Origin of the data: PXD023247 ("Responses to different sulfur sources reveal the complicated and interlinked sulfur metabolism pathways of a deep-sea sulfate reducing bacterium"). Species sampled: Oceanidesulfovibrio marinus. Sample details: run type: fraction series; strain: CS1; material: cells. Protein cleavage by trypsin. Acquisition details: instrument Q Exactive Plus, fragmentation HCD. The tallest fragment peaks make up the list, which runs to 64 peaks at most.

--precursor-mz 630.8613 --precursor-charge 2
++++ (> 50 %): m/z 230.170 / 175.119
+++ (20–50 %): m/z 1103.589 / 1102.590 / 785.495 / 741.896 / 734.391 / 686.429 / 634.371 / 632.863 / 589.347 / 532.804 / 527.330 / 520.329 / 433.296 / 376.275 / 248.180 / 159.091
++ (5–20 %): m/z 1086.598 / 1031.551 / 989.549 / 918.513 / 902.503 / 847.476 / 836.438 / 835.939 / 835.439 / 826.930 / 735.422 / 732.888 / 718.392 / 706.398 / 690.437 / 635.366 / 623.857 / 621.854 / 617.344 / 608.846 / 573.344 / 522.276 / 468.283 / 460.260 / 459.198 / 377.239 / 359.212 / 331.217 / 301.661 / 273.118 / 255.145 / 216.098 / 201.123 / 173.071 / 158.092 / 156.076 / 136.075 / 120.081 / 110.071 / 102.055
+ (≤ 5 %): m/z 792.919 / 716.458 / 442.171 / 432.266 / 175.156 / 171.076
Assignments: y1 = 175.119, y7 = 902.503, b1 = 359.212, b2 = 460.260, b3 = 573.344, b4 = 686.429, b5 = 785.495, b7 = 1086.598, y1-NH3 = 158.092, y2-NH3 = 273.118, y3-NH3 = 459.198, a1 = 331.217, a2 = 432.266, p-H2O++ = 621.854, imm. E = 102.055, imm. W = 159.091, tag ion = 230.170
Match: [+229.1629]-ETLLVWDR (very strong, 99%)
Formula: C55[13C]4H94N13[15N]O16
Theoretical neutral mass: 1259.7077 Da
Error: +0.3 ppm
Source protein: Glycerol kinase (glpK, A0A6P1ZDV8)
Order not fixed by the main ion series: W6-D7